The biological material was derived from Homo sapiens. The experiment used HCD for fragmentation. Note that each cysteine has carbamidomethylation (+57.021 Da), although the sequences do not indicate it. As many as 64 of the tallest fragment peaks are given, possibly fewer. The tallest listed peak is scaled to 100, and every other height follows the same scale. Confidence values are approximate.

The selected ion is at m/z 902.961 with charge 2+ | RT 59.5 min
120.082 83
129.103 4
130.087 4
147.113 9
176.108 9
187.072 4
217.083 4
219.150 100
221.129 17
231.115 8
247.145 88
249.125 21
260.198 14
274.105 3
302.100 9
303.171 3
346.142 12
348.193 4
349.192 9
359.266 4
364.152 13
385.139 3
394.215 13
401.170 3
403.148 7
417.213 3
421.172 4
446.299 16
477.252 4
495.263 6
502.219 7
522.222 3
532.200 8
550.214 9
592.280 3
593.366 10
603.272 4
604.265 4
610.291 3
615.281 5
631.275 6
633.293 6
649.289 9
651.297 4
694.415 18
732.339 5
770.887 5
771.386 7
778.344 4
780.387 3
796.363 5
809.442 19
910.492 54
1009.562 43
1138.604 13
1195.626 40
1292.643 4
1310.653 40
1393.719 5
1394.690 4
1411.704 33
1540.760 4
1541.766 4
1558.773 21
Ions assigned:
- y1, 147.113
- y2, 260.198
- y3, 359.266
- y4, 446.299
- y5, 593.366
- y6, 694.415
- y7, 809.442
- y8, 910.492
- y9, 1009.562
- y10, 1138.604
- y11, 1195.626
- y12, 1310.653
- y13, 1411.704
- y14, 1558.773
- b2, 247.145
- b3, 394.215
- b4, 495.263
- b5, 610.291
- b7, 796.363
- y1-H2O, 129.103
- y1-NH3, 130.087
- y12-H2O, 1292.643
- y14-H2O, 1540.760
- y14-H2O^2, 770.887
- b4-H2O, 477.252
- b5-H2O, 592.280
- b7-H2O, 778.344
- a2, 219.150
- internal GE, 187.072
- internal TD, 217.083
- internal FT-CO, 221.129
- internal FT-H2O, 231.115
- internal FT, 249.125
- internal TDG, 274.105
- internal DGE, 302.100
- internal FTD-H2O, 346.142
- internal VFT, 348.193
- internal FTD, 364.152
- internal DGEV, 401.170
- internal TDGE, 403.148
- internal FTDG, 421.172
- Imm-F, 120.082
- y14-H2O^2 M+1, 771.386
- y14-H2O M+1, 1541.766
Top hit: FVFTDGEVTDTFSVIK (confidence 99%)
Modified residues: none
Elemental formula: C84H125N17O27
Monoisotopic mass: 1803.8931 Da
Share of listed intensity explained: 88%
Backbone bonds with an ion: 14 of 15
Source protein: von Willebrand factor A domain-containing protein 5A (VWA5A, O00534)
Residues: 390-405
Protein's organism: Homo sapiens
Order not shown by the fragments: F1-V2